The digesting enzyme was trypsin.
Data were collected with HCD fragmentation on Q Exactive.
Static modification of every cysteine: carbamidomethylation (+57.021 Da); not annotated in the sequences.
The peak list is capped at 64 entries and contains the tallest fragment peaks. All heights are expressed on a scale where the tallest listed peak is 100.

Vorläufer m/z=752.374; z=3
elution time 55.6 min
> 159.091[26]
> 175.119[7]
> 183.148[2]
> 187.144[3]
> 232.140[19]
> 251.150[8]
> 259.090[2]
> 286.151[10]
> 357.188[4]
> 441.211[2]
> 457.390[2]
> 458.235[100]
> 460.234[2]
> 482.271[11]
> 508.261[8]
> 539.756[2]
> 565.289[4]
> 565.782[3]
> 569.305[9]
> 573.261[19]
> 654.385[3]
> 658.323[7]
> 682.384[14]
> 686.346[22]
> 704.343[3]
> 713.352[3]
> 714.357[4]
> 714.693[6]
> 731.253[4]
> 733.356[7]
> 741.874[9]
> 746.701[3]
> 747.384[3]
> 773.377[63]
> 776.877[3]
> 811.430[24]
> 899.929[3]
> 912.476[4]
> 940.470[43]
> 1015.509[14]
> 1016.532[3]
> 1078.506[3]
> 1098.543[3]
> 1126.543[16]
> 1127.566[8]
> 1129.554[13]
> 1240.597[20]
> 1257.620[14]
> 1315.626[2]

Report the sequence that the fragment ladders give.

The precursor at m/z 752.374, charge 3+, has a neutral mass of 2254.100 Da.

y ladder from the C-terminus, baseline water + proton = 19.018:
y1 175.119: +156.101 = R
y2 232.140: +57.021 = G
y4 458.235: +226.095 = possibly E + P
y5 573.261: +115.026 = D
y6 686.346: +113.085 = L/I
y7 773.377: +87.031 = S
y 1015.509: +242.132 = possibly E + L/I, or K + N
y 1129.554: +114.045 = N
y 1315.626: +186.072 = W
Going from the last y ion to the whole peptide (MH+): 939.48 = an open gap

b ions read from the N-terminal end; the starting point is a proton (1.007):
b2 286.151: +285.144 = possibly E + R, or V + W
b4 482.271: +196.120 = possibly P + V
b5 569.305: +87.034 = S
b6 682.384: +113.079 = L/I
b7 811.430: +129.046 = E
b8 940.470: +129.040 = E
b9 1126.543: +186.073 = W
b10 1240.597: +114.054 = N

These steps get as far as <285.144><196.120>SLEEWN<242.132>SLD<226.095>GR, leaving the gaps open. L is written for L/I.

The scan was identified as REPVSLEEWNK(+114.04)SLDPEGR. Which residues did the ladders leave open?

Gap 285.144 -> RE (285.144)
Gap 196.120 -> PV (196.121)
Gap 242.132 -> K(+114.04) (242.138)
Gap 226.095 -> PE (226.095)
Its calculated mass is 2254.098 Da, and the precursor gives 2254.100.

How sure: 0.99
Peak annotations:
159.091 Imm-W
175.119 y_1
232.140 y_2
259.090 internal-EE
286.151 b_2
357.188 internal-NK(+114.04)
441.211 y_4-NH3
458.235 y_4
482.271 b_4
508.261 y_8^2
569.305 b_5
573.261 y_5
658.323 y_10^2
682.384 b_6
686.346 y_6
733.356 b_11-NH3^2
741.874 b_11^2
746.701 parent-NH3^3
773.377 y_7
776.877 b_12-NH3^2
811.430 b_7
912.476 a_8
940.470 b_8
1015.509 y_8
1126.543 b_9
1129.554 y_9
1240.597 b_10
1315.626 y_10